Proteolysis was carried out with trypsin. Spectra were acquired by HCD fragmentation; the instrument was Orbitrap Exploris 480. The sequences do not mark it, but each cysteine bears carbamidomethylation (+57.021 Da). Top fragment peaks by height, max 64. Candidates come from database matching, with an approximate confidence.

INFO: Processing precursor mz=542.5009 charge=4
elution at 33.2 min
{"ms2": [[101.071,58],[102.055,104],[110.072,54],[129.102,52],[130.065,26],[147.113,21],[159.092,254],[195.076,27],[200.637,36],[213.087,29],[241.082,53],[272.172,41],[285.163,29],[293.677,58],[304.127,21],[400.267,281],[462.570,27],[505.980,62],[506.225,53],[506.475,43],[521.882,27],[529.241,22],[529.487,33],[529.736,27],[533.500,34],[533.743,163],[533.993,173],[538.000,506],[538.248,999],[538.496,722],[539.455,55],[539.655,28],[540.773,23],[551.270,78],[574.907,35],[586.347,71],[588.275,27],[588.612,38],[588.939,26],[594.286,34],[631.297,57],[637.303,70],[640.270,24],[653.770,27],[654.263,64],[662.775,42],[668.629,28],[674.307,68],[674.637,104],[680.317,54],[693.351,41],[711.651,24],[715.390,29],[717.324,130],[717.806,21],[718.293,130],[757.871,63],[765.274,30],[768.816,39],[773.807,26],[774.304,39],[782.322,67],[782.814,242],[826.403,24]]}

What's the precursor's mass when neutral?
Computed: 2165.974 Da. Method: (m/z − 1.00728) × 4.

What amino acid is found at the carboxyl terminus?
K, that is, lysine.

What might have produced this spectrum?
QEEEHEQREEQEWPRK
Match probability: 99%

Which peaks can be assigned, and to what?
147.113 y1; 400.267 y3; 200.637 y3(2+); 586.347 y4; 293.677 y4(2+); 715.390 y5; 551.270 y8(2+); 693.351 y10(2+); 462.570 y10(3+); 757.871 y11(2+); 826.403 y12(2+); 594.286 y13(3+); 637.303 y14(3+); 680.317 y15(3+); 662.775 b10(2+); 129.102 y1-H2O; 285.163 y4-NH3(2+); 241.082 b2-NH3; 765.274 b6-NH3; 653.770 b10-H2O(2+); 654.263 b10-NH3(2+); 718.293 b11-NH3(2+); 782.322 b12-H2O(2+); 782.814 b12-NH3(2+); 101.071 a1; 538.000 precursor-H2O(4+); 538.248 precursor-NH3(4+); 102.055 Imm-E; 110.072 Imm-H; 159.092 Imm-W; 538.496 precursor-NH3(4+) M+1

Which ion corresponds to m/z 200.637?
m/z: 200.637 | Ion: y3(2+) | Description: the last 3 residues (PRK), charge 2+

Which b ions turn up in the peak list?
b10.

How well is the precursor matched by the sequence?
Since the calculated m/z is 542.5004, the error works out to +0.9 ppm.

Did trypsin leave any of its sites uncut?
Missed cleavages: 2; C-terminal to R8 and R15.